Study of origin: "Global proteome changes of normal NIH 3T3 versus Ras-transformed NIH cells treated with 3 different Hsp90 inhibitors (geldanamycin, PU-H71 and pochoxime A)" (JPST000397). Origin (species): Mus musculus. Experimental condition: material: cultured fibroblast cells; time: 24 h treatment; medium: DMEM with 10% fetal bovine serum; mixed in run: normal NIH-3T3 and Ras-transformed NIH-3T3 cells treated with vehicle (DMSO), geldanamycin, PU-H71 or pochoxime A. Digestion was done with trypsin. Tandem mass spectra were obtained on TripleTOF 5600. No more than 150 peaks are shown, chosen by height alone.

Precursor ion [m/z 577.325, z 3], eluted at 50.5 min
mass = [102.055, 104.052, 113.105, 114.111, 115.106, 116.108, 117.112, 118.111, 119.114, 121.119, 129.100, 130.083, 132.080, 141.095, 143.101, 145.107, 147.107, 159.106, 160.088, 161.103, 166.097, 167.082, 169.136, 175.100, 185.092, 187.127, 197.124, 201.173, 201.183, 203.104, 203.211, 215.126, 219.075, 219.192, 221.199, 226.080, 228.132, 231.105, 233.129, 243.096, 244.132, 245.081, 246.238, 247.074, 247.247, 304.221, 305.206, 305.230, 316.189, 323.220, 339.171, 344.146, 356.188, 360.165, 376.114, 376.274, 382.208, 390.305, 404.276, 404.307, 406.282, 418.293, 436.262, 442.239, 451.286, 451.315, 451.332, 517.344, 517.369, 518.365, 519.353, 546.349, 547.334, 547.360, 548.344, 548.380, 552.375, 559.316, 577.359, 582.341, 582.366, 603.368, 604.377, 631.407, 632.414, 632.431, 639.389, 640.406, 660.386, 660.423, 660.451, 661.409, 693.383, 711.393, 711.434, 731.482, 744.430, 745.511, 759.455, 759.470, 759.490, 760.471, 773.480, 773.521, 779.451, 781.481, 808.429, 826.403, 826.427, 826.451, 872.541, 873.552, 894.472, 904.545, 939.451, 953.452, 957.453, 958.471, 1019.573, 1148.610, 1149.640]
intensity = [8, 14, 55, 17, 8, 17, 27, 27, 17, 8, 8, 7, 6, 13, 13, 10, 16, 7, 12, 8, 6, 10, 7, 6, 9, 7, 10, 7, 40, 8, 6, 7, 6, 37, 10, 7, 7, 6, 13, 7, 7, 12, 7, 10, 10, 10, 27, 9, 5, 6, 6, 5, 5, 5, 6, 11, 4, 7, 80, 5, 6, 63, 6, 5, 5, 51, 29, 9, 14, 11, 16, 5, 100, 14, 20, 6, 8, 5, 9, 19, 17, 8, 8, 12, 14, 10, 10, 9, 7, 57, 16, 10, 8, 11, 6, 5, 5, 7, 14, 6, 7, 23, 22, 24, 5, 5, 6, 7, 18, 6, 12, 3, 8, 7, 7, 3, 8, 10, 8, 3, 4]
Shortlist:
  (+304.21)-LELIMDEMK(+304.21) [99%]
Mods: an iTRAQ 8-plex tag on the N-terminus and an iTRAQ 8-plex tag on K9
Calculated monoisotopic mass: 1728.9615 Da
Share of listed intensity explained: 40%
Cleavages seen: 8 of 8
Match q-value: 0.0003
Residues the ladder does not order: none
Peak annotations:
451.32 y1
582.37 y2
711.39 y3
826.43 y4
957.45 y5
418.29 b1
547.33 b2
660.42 b3
773.52 b4
904.55 b5
1019.57 b6
1148.61 b7
693.38 y3-H2O
808.43 y4-H2O
939.45 y5-H2O
390.31 a1
519.35 a2
632.43 a3
745.51 a4
376.11 int(MDE)
102.06 imm E
104.05 imm M
113.11 reporter
114.11 reporter
115.11 reporter
116.11 reporter
117.11 reporter
118.11 reporter
119.11 reporter
121.12 reporter